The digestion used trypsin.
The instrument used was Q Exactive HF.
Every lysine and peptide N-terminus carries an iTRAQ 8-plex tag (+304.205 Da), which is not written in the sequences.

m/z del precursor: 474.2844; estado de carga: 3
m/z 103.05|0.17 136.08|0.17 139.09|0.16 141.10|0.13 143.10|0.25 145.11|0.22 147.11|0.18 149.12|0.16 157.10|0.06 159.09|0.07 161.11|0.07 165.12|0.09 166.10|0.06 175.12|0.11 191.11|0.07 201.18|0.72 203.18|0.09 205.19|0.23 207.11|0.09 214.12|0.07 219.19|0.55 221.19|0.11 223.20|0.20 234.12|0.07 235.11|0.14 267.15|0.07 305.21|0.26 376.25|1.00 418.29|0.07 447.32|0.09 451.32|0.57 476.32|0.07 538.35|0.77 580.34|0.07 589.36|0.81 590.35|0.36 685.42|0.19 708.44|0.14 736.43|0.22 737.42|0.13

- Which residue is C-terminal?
  Lysine (K).

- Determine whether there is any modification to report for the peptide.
  None.

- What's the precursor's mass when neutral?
  Take the m/z, subtract 1.00728, multiply what remains by 3, and you get 1419.831 Da.

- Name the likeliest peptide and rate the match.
  AVNFFSK (98%)

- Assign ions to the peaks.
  {"376.25": "b(1)", "589.36": "b(3)", "538.35": "y(2)", "451.32": "y(1)", "305.21": "intact tag", "736.43": "b(4)", "685.42": "y(3)", "235.11": "internal-FS", "207.11": "internal-FS-CO", "447.32": "a(2)", "214.12": "internal-VN"}

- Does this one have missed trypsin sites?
  It has none.